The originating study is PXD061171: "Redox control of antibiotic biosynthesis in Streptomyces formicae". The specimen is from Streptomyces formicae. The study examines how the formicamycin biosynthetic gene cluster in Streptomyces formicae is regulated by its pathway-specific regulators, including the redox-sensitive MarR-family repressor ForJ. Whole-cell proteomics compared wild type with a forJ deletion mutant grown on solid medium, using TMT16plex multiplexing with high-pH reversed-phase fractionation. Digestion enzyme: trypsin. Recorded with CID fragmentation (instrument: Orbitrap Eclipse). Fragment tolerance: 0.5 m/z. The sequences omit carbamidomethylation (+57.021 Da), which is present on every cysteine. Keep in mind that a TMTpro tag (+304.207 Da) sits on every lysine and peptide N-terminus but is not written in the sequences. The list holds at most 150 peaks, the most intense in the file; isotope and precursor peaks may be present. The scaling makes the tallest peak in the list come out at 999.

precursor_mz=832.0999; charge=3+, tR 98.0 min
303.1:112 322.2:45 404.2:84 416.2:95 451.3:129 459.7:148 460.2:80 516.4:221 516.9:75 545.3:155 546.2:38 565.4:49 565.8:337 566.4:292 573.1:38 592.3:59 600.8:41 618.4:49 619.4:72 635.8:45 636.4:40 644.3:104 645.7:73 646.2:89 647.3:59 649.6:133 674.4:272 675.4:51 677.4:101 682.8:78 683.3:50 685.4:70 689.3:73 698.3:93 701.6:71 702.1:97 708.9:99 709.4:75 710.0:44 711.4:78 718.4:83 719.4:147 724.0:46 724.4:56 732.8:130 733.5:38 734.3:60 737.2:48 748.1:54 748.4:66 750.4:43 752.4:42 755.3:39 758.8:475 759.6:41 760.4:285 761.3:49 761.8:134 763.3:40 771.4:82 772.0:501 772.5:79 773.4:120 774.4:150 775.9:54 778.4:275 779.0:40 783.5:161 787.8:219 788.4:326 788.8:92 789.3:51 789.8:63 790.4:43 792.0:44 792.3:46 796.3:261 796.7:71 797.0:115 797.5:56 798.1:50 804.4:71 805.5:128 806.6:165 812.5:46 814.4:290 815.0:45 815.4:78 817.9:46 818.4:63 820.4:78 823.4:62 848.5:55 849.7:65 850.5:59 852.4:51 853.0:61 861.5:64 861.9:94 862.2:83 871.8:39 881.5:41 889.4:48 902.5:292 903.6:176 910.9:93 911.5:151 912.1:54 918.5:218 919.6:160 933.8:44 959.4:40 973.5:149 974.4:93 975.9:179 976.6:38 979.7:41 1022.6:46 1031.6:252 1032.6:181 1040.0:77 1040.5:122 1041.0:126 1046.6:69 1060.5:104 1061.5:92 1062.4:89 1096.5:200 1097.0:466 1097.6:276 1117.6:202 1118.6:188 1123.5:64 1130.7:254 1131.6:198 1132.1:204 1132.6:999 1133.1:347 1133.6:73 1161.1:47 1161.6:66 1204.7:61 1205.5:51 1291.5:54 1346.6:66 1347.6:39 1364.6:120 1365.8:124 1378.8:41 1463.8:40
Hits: {"SDGIAGLLVCSGSAEVEELAGR": "very high"}
Modified residues: only the fixed ones | Elemental formula: C98[13C]7H177N27[15N]2O38S | Intensity explained: 31% | Backbone bonds with an ion: 17 of 21 | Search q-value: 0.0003 | Organism: Streptomyces formicae | Order taken from the database: S1-I4, G21-R22
Ion assignments: 1097.0 [b19++]; 565.8 [b9++]; 902.5 [y8]; 674.4 [y6]; 1130.7 [b9]; 1031.6 [b8]; 918.5 [b7]; 1132.1 [b20++]; 1117.6 [y11]; 1131.6 [b9 13C]; 1032.6 [b8 13C]; 975.9 [b17++]; 903.6 [y8 13C]; 919.6 [b7 13C]; 545.3 [y5]; 973.5 [y9]; 732.8 [y14++]; 805.5 [b6]; 1365.8 [y13 13C]; 1040.5 [b18++]; 1364.6 [y13]; 773.4 [y7]; 303.1 [y3]; 1060.5 [y10]; 677.4 [b4]; 708.9 [b12-H2O++]; 416.2 [y4]; 974.4 [y9 13C]; 682.8 [y13++]; 748.4 [b5]; 861.5 [b15++]; 1204.7 [y12]; 675.4 [y6 13C]; 1205.5 [y12 13C]; 1463.8 [y14]